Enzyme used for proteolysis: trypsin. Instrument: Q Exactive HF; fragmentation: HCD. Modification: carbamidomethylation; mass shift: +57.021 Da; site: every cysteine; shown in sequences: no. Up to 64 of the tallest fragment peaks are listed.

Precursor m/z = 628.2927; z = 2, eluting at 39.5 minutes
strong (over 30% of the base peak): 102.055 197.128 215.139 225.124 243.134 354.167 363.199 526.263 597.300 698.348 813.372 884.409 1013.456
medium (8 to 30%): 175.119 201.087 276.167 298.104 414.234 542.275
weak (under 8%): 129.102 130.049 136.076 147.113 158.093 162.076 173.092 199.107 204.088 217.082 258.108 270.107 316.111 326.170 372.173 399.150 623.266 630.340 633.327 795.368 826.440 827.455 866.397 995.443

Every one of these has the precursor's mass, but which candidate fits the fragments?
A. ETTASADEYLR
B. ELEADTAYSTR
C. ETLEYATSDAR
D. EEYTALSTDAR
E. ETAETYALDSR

B, ELEADTAYSTR.

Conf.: 0.99
Explained peaks: a1 at 102.055 | immonium Y at 136.076 | y1-NH3 at 158.093 | internal-TA at 173.092 | y1 at 175.119 | internal-EA at 201.087 | a2 at 215.139 | internal-DT at 217.082 | b2-H2O at 225.124 | b2 at 243.134 | y2 at 276.167 | internal-EAD-H2O at 298.104 | internal-EAD at 316.111 | b3-H2O at 354.167 | y3 at 363.199 | b3 at 372.173 | y4 at 526.263 | y5 at 597.300 | y6 at 698.348 | y7-H2O at 795.368 | y7 at 813.372 | y8-H2O at 866.397 | y8 at 884.409 | y9-H2O at 995.443 | y9 at 1013.456